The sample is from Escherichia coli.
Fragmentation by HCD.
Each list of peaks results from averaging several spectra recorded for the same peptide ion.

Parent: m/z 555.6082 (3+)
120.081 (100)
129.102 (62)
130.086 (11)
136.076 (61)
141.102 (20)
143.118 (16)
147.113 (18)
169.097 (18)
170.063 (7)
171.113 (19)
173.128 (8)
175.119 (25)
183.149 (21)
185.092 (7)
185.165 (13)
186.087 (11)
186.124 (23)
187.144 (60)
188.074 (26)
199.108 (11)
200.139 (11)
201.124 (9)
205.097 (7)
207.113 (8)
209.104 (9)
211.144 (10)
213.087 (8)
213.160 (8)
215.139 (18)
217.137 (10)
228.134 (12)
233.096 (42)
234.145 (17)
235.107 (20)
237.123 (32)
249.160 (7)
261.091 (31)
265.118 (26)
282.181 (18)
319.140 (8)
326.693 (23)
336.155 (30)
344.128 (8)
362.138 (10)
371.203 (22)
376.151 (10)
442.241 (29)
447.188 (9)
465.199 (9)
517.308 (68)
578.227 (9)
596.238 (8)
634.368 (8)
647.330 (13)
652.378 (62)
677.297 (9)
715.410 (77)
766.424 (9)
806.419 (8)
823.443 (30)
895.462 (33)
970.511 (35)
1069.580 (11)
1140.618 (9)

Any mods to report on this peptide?
None to report.

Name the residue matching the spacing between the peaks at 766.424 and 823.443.
The gap comes to 57.019. The residue that fits is glycine (G), residue mass 57.021.

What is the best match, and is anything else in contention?
METYAVFGNPIAHSK
Est. probability: 0.99
Next best: n/a

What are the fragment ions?
147.113 -> y_1; 234.145 -> y_2; 371.203 -> y_3; 442.241 -> y_4; 652.378 -> y_6; 326.693 -> y_6++; 766.424 -> y_7; 823.443 -> y_8; 970.511 -> y_9; 1069.580 -> y_10; 1140.618 -> y_11; 261.091 -> b_2; 362.138 -> b_3; 596.238 -> b_5; 129.102 -> y_1-H2O; 130.086 -> y_1-NH3; 634.368 -> y_6-H2O; 806.419 -> y_8-NH3; 344.128 -> b_3-H2O; 578.227 -> b_5-H2O; 677.297 -> b_6-H2O; 233.096 -> a_2; 143.118 -> AV-CO internal; 171.113 -> AV internal; 183.149 -> PI-CO internal; 205.097 -> FG internal; 207.113 -> YA-CO internal; 209.104 -> AH internal; 211.144 -> PI internal; 235.107 -> YA internal; 237.123 -> TY-CO internal; 265.118 -> TY internal; 282.181 -> PIA internal; 319.140 -> FGN internal; 336.155 -> TYA internal; 465.199 -> ETYA internal; 120.081 -> immonium F; 136.076 -> immonium Y